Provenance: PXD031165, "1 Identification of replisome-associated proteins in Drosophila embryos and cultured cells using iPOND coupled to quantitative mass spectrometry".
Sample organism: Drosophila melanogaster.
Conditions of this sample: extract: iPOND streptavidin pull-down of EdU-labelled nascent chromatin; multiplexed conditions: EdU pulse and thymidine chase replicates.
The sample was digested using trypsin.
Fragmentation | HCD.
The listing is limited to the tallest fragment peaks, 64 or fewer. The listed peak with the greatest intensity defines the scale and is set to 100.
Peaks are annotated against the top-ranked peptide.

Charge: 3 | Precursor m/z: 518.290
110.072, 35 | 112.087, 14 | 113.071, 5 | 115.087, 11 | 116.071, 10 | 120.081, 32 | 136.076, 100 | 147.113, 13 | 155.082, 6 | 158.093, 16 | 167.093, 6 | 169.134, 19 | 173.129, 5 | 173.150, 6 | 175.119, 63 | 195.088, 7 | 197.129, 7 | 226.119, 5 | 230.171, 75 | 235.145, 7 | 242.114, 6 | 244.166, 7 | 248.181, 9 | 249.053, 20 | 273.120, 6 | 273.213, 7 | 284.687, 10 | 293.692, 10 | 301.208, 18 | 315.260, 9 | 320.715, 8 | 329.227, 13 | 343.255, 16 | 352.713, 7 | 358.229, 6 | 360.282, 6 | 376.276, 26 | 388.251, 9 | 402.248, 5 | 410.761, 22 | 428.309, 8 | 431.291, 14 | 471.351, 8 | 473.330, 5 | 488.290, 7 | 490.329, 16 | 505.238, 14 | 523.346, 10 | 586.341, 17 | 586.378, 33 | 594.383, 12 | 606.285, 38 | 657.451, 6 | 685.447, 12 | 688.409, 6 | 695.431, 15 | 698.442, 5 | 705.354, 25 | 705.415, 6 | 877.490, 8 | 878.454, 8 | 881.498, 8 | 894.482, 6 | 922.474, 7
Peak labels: 175.119 -> y1; 505.238 -> y4; 606.285 -> y5; 705.354 -> y6; 471.351 -> b2; 586.378 -> b3; 293.692 -> b3^2; 685.447 -> b4; 158.093 -> y1-NH3; 273.120 -> y2-NH3; 284.687 -> b3-H2O^2; 657.451 -> a4; 112.087 -> R-NH3 immonium; 136.076 -> Y immonium; 230.171 -> intact tag
Candidate peptides:
1. LK(tmt)DVYVTSQDR (prob. 0.99)
Modifications: a TMT 6/10/11-plex tag on K2 | Chemical formula: C65[13C]4H114N17[15N]O22 | Backbone bonds with an ion: 7 of 10